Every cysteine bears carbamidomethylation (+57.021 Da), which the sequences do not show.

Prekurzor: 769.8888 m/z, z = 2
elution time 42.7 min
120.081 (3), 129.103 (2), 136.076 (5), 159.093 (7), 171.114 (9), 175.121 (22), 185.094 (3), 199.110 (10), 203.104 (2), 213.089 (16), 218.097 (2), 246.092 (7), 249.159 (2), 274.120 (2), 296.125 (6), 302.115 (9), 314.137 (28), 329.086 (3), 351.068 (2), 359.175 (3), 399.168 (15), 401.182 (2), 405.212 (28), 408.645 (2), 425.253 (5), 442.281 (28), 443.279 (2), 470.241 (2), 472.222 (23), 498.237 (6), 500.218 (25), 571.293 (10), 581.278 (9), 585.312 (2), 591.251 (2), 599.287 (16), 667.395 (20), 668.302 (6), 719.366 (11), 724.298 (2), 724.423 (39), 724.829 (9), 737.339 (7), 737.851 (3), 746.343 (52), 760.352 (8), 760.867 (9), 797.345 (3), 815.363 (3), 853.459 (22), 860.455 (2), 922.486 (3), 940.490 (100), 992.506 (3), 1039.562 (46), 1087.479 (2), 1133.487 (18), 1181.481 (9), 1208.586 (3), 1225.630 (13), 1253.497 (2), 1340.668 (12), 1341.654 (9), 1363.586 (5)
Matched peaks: 940.490 [y9]; 1039.562 [y10]; 724.423 [y7]; 314.137 [b3]; 442.281 [y4]; 500.218 [b4]; 472.222 [a4]; 175.121 [y1]; 853.459 [y8]; 667.395 [y6]; 599.287 [b5]; 213.089 [internal PD]; 399.168 [internal PDW]; 1340.668 [y12]; 719.366 [y13^2]; 199.110 [b2]; 571.293 [a5]; 581.278 [b5-18]; 302.115 [internal DW]; 171.114 [a2]; 159.093 [Imm-W]; 498.237 [internal PDWV]; 296.125 [b3-18]; 425.253 [y4-17]; 922.486 [y9-18]; 797.345 [b7-18]; 815.363 [b7]; 185.094 [internal PD-28]; 274.120 [internal DW-28]; 401.182 [internal DWV]
Possible peptides:
  TPDWVSEGPQPGLR (firm, 99%)
PTMs: none | Elemental formula: C68H103N19O22 | Precursor error: +6.8 ppm | Explained intensity: 69% | Measured neutral mass: 1537.763 Da

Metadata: Sample organism: Homo sapiens. Frag. method: HCD.